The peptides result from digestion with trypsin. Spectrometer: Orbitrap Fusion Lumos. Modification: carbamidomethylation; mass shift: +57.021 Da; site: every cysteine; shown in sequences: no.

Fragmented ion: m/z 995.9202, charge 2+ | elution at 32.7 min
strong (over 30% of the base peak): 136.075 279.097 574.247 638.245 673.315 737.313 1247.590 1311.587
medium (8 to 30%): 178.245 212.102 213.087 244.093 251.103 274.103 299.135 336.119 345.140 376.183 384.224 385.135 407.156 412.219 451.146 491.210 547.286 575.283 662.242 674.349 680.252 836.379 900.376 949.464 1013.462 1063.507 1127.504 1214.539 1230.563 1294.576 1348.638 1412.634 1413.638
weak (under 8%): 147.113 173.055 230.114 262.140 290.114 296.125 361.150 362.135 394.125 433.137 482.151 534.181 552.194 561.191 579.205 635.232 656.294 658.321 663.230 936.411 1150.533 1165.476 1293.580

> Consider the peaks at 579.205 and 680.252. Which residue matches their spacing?
Here the gap is 101.047, a match for threonine (T) with its residue mass of 101.048.

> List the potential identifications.
GDYDQTPSNLYVM(ox)DNDK
Match confidence: 99%

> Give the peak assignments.
* 1311.587 = y11
* 1247.590 = y11-CH4SO
* 136.075 = Y immonium
* 638.245 = y5
* 279.097 = internal-DY
* 737.313 = y6
* 673.315 = y6-CH4SO
* 574.247 = y5-CH4SO
* 900.376 = y7
* 836.379 = y7-CH4SO
* 491.210 = y4
* 451.146 = b4
* 244.093 = internal-DQ
* 680.252 = b6
* 662.242 = b6-H2O
* 1348.638 = y12-CH4SO
* 1413.638 = y12 13C
* 1214.539 = y10
* 299.135 = internal-PSN
* 412.219 = internal-PSNL
* 376.183 = y3
* 1412.634 = y12
* 1013.462 = y8
* 345.140 = internal-DQT
* 575.283 = internal-PSNLY
* 949.464 = y8-CH4SO
* 212.102 = internal-QT-H2O
* 336.119 = b3
* 407.156 = internal-YDQ
* 1063.507 = y9-CH4SO
* 674.349 = internal-PSNLYV
* 1127.504 = y9
* 251.103 = internal-DY-CO
* 433.137 = b4-H2O
* 394.125 = internal-DYD
* 663.230 = b6-NH3
* 230.114 = internal-QT
* 173.055 = b2
* 1150.533 = y10-CH4SO
* 561.191 = b5-H2O
* 1293.580 = y11-H2O
* 656.294 = y11^2
* 147.113 = y1
* 579.205 = b5
* 262.140 = y2

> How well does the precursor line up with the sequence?
The error is -0.2 ppm, given a calculated m/z of 995.9204.

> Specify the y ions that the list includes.
y1, y2, y3, y4, y5, y6, y7, y8, y9, y10, y11 and y12.